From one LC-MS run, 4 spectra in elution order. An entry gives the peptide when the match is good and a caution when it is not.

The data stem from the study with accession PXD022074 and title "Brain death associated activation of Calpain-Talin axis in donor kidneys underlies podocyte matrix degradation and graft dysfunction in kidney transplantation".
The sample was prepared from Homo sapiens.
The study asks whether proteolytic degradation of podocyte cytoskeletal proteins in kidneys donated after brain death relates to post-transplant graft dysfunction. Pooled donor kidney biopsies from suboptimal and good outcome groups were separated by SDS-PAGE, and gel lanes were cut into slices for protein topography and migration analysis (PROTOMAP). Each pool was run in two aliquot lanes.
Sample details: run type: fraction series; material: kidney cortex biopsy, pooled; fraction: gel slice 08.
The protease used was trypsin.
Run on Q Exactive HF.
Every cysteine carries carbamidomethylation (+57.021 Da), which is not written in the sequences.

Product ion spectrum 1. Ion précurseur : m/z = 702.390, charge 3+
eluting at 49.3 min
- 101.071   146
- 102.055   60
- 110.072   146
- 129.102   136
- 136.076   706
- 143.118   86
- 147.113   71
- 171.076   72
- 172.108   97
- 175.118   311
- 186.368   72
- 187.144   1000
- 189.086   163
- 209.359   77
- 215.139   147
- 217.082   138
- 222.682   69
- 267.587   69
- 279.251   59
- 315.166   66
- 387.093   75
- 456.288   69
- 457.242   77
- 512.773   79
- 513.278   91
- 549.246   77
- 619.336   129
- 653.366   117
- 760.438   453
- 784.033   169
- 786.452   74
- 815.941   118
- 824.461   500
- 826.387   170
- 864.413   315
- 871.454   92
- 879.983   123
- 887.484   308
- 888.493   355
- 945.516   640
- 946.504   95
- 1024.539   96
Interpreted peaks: 175.118 y1+ +R, 456.288 y4+ +PAL, 653.366 y11++, 760.438 y13++ +LT, 824.461 y14++ +Q, 888.493 y15++ +Q, 945.516 y16++ +N, 215.139 b2+ +TL, 457.242 b4+ +NQ, 879.983 y15-NH3++, 815.941 b14-H2O++, 187.144 a2+, 189.086 int. ES-CO, 217.082 int. ES, 101.071 Q immonium, 102.055 E immonium, 110.072 H immonium
Proposed sequence: TLNQQLTNHIRESLPALR at M+1 - high
Theoretical neutral mass: 2103.1549 Da

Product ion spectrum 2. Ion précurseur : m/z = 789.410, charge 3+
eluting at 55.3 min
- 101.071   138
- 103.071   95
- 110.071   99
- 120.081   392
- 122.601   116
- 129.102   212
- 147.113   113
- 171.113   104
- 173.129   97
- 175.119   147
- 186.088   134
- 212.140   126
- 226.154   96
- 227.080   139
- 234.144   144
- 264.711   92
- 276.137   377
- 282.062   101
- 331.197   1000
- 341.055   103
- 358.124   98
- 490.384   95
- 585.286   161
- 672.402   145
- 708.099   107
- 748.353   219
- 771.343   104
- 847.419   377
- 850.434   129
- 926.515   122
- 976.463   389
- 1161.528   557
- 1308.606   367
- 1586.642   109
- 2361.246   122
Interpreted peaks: 175.119 y1+ +R, 585.286 y4+ +CHL, 748.353 y5+ +Y, 847.419 y6+ +V, 976.463 y7+ +E, 1161.528 y9+ +GQ, 1308.606 y10+ +F, 276.137 b2+ +M[Oxidation]K, 672.402 b6+, 212.140 b2-CH4SO+, 926.515 b9-H2O+, 171.113 int. AV, 186.088 int. GQ, 101.071 Q immonium, 110.071 H immonium, 120.081 F immonium
Proposed sequence: M[Oxidation]KIAVIGQSLFGQEVYCHLR at M+1 - high
Theoretical neutral mass: 2364.2082 Da

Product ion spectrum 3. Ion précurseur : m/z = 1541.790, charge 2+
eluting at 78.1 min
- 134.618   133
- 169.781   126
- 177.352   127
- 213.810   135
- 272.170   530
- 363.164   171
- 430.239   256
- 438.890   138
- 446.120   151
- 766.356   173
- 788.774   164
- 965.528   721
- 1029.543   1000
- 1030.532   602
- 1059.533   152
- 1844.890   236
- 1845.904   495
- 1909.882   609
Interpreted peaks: 272.170 y2+ +PR, 430.239 y4+ +SA, 1029.543 y9+, 363.164 b3+ +YQA, 1059.533 b10+
Proposed sequence: YQALGAELNVLPFCSQFIPM[Oxidation]EIISAPR at M+2 - very low; YQALGAELNVLPFCSQ[Deamidated]FIPM[Oxidation]EIISAPR at M+1 - very low
The extra dalton could be deamidation or an isotope peak.

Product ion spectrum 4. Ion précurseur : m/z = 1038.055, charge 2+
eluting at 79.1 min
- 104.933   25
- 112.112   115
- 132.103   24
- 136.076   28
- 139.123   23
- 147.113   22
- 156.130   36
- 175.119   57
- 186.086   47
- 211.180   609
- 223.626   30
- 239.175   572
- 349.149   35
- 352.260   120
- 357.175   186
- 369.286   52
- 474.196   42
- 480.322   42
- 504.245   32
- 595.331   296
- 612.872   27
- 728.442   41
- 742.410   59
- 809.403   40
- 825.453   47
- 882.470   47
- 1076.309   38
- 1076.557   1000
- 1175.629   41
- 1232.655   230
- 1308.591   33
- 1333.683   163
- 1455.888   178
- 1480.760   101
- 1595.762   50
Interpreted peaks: 175.119 y1+ +R, 809.403 y7+, 1076.557 y10+ +PAV, 1175.629 y11+ +V, 1232.655 y12+ +G, 1333.683 y13+ +T, 1480.760 y14+ +F, 1595.762 y15+ +D, 239.175 b2+ +[Delta:H(2)C(2)]-VI, 352.260 b3+ +L, 480.322 b4+ +Q, 742.410 b6+ +DF, 825.453 b7-H2O+, 882.470 b8-H2O+, 211.180 a2+, 357.175 int. LQD, 504.245 int. LQDF
Proposed sequence: [Delta:H(2)C(2)]-VILQDFTGVPAVVDFAAMR - high
Theoretical neutral mass: 2074.0921 Da